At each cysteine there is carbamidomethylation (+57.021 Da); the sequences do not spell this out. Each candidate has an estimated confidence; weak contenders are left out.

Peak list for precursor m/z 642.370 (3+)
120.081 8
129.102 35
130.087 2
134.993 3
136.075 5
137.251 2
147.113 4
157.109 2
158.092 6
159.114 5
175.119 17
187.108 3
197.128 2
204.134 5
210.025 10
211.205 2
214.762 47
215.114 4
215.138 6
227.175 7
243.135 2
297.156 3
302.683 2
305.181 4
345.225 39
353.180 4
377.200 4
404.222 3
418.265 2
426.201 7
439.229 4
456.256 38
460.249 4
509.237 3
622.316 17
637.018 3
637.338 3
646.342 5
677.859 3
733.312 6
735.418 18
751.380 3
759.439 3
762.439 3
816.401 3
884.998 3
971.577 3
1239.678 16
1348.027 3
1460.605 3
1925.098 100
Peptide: RLADAGVRDVLILEATGR
Estimated confidence: highly likely
Chemical formula: C82H145N27O26; Intensity explained: 21%; Bond coverage: 7 of 17; Taxon: Brachypodium distachyon; Measured neutral mass: 1924.088 Da; Residues the ladder does not order: L2-D4, A5-D9, V10-L11, L13-E14, A15-G17
Annotation: 157.109 y_1-H2O, 158.092 y_1-NH3, 175.119 y_1, 215.114 y_2-NH3, 404.222 y_4, 439.229 b_4-NH3, 456.256 b_4, 646.342 y_6, 735.418 y_14++, 759.439 y_7, 884.998 y_17++, 971.577 y_9

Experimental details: The sample derives from Brachypodium distachyon. Sample conditions: material: leaf; health: healthy; extract: co-immunoprecipitation eluate, in-gel trypsin digest. Protease used: trypsin. MS instrument: Q Exactive HF. Peaks come from MaxQuant's processed lists, in which most multiply charged fragments are given as 1+.